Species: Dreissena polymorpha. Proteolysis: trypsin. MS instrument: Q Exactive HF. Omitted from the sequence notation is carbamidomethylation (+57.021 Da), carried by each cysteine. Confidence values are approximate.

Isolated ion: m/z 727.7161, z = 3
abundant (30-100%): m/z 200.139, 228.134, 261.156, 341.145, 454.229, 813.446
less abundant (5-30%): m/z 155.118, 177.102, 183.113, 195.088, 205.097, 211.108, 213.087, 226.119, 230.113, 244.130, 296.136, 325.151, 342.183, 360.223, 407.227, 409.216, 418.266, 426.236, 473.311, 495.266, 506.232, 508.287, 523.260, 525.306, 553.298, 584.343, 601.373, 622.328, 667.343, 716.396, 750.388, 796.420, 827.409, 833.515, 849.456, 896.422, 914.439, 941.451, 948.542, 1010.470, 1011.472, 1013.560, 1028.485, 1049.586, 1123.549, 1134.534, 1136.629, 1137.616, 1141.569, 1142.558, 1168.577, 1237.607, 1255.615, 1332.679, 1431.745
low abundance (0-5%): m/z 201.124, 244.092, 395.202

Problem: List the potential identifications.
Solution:
* NLNLTGHVGFDSLPDQLVNK (near certain)

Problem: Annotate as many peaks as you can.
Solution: 200.139 -> a2 | 813.446 -> y7 | 341.145 -> int PDQ | 228.134 -> b2 | 454.229 -> int LPDQ | 261.156 -> y2 | 183.113 -> int SL-H2O | 177.102 -> int GF-CO | 360.223 -> y3 | 1332.679 -> y12 | 205.097 -> int GF | 553.298 -> int PDQLV | 296.136 -> int TGH | 407.227 -> y7^2 | 342.183 -> b3 | 601.373 -> y5 | 211.108 -> b2-NH3 | 213.087 -> int PD | 716.396 -> y6 | 584.343 -> y5-NH3 | 473.311 -> y4 | 1237.607 -> b12-H2O | 244.130 -> y2-NH3 | 1255.615 -> b12 | 796.420 -> y7-NH3 | 195.088 -> int GH | 1431.745 -> y13 | 667.343 -> int PDQLVN | 1013.560 -> y9 | 325.151 -> b3-NH3 | 849.456 -> b8 | 750.388 -> b7 | 1168.577 -> b11 | 244.092 -> int DQ | 395.202 -> int TGHV | 201.124 -> int SL

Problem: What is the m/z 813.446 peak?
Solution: That's y7 at m/z 813.446, in other words the last 7 residues (PDQLVNK), charge 1+.